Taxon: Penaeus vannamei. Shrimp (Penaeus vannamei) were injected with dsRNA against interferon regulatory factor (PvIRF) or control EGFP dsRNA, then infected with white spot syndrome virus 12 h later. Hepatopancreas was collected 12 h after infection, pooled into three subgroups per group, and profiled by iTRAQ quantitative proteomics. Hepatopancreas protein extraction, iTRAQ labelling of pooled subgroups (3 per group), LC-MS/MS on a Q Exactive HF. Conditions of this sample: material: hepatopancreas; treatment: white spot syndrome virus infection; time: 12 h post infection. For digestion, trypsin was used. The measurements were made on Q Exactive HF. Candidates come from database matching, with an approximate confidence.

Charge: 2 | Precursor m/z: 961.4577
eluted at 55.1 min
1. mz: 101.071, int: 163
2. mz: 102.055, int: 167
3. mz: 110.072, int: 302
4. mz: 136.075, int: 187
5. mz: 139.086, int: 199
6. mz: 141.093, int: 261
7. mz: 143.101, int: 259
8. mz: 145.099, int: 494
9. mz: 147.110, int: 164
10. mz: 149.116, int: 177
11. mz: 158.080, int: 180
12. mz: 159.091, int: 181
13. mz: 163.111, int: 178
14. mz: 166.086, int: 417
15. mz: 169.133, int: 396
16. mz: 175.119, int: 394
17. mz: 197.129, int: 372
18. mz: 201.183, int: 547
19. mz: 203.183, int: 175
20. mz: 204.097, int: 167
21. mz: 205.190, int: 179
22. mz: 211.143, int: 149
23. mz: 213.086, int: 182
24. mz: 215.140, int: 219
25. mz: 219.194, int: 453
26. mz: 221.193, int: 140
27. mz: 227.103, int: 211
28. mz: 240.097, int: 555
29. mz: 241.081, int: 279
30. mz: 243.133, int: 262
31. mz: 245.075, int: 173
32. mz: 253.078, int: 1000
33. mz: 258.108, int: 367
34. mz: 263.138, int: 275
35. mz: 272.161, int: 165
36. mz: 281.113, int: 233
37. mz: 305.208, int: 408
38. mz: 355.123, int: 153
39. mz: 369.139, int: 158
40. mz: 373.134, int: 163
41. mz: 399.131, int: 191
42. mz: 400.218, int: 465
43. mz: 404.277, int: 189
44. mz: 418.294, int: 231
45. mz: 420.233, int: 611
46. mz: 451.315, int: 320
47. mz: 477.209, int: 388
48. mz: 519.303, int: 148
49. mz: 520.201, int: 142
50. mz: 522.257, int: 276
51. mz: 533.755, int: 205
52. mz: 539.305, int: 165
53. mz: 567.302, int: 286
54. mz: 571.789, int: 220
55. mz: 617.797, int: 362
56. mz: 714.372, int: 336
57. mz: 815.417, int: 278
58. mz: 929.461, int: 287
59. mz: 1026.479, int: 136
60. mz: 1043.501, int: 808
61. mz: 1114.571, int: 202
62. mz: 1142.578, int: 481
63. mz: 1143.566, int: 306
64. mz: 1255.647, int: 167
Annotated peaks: 101.071 [Imm-Q], 102.055 [Imm-E], 166.086 [y1], 281.113 [y2], 305.208 [tag ion], 355.123 [QED-H2O internal], 373.134 [QED internal], 420.233 [b1], 477.209 [FTNN internal], 520.201 [y4-H2O], 539.305 [a2], 567.302 [b2], 714.372 [b3], 815.417 [b4], 929.461 [b5], 1026.479 [b6-NH3], 1043.501 [b6], 1114.571 [a7], 1142.578 [b7], 1255.647 [b8]
Call: [iTRAQ8plex]-DFFTNNVLEQEDF
Match probability: 0.99
Lower-ranked matches: none close
PTMs: an iTRAQ 8-plex tag on the N-terminus; Elemental formula: C80[13C]7H124N19[15N]O29; Precursor mass error: -2.1 ppm; From protein: Uncharacterized protein (C7M84_016166, A0A3R7QFI6); Species: Penaeus vannamei; Peptide ends: one end was not made by the enzyme; Stretches of unproven order: E9-E11